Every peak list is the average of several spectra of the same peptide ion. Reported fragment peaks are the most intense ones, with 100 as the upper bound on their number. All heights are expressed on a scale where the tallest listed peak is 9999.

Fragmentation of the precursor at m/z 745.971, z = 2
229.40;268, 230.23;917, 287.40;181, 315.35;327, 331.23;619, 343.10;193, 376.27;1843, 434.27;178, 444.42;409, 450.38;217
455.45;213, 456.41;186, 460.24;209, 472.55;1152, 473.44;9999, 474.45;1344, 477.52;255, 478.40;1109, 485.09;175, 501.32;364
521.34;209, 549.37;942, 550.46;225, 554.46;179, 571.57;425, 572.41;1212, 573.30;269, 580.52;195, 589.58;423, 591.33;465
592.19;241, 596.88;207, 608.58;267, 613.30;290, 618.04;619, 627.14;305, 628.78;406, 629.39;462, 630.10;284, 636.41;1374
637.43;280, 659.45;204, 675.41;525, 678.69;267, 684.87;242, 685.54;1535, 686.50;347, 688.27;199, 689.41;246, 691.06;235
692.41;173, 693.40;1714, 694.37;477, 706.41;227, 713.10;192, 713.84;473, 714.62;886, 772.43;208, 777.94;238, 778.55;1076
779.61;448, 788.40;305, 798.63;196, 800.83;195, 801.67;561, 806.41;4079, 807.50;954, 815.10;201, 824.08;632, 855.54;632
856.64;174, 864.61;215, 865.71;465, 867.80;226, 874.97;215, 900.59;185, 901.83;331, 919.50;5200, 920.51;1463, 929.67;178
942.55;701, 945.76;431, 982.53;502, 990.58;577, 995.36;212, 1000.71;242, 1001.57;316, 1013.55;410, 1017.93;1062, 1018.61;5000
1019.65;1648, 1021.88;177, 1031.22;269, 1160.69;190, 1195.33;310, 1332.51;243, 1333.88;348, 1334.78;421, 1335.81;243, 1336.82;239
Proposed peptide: (+229.16)-TFASGILVPK(+229.16)
Estimated confidence: secure
Modifications: a TMT 6/10/11-plex tag on the N-terminus and a TMT 6/10/11-plex tag on K10
Molecular formula: C65[13C]8H121N13[15N]2O17
Calculated monoisotopic mass: 1489.9274 Da
Explained intensity: 67%
Order not fixed by the main ion series: none
Fragment assignments: {"376.27": "y1", "473.44": "y2", "572.41": "y3", "685.54": "y4", "855.54": "y6", "942.55": "y7", "331.23": "b1", "478.40": "b2", "549.37": "b3", "636.41": "b4", "693.40": "b5", "806.41": "b6", "919.50": "b7", "1018.61": "b8", "460.24": "b2-H2O", "675.41": "b5-H2O", "788.40": "b6-H2O", "1000.71": "b8-H2O", "450.38": "a2", "521.34": "a3", "778.55": "a6", "990.58": "a8", "474.45": "y2 isotope", "550.46": "b3 isotope", "573.30": "y3 isotope", "637.43": "b4 isotope", "686.50": "y4 isotope", "694.37": "b5 isotope", "807.50": "b6 isotope", "856.64": "y6 isotope", "920.51": "b7 isotope", "1019.65": "b8 isotope"}

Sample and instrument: The biological material was derived from Zea mays. The experiment used CID for fragmentation. Fragments were measured at unit resolution, so match them within 0.5 m/z.